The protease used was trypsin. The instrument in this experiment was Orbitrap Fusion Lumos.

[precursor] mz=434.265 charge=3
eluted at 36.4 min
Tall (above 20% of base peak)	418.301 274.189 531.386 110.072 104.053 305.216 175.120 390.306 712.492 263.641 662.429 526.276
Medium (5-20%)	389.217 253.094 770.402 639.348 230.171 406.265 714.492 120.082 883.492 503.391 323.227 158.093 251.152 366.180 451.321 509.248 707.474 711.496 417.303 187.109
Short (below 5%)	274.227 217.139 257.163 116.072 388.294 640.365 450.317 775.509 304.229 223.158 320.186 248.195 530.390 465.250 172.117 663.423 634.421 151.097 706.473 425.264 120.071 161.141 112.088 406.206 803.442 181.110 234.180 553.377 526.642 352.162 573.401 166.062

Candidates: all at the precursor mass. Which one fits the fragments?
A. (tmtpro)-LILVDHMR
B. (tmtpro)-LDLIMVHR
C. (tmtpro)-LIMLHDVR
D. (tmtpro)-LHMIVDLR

It is C, (tmtpro)-LIMLHDVR.

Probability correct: 0.99
Peak annotations: y1 175.120, y2 274.189, y3 389.217, y4 526.276, y4 2+ 263.641, y5 2+ 320.186, y6 770.402, y7 883.492, b1 418.301, b2 531.386, b3 662.429, b4 775.509, y1-NH3 158.093, y2-NH3 257.163, y4-NH3 509.248, a1 390.306, a2 503.391, internal-LH-CO 223.158, internal-LH 251.152, internal-HD 253.094, internal-HDV 352.162, internal-LHD 366.180, internal-LHDV 465.250, immonium M 104.053, immonium H 110.072, immonium R-NH3 112.088, tag ion 305.216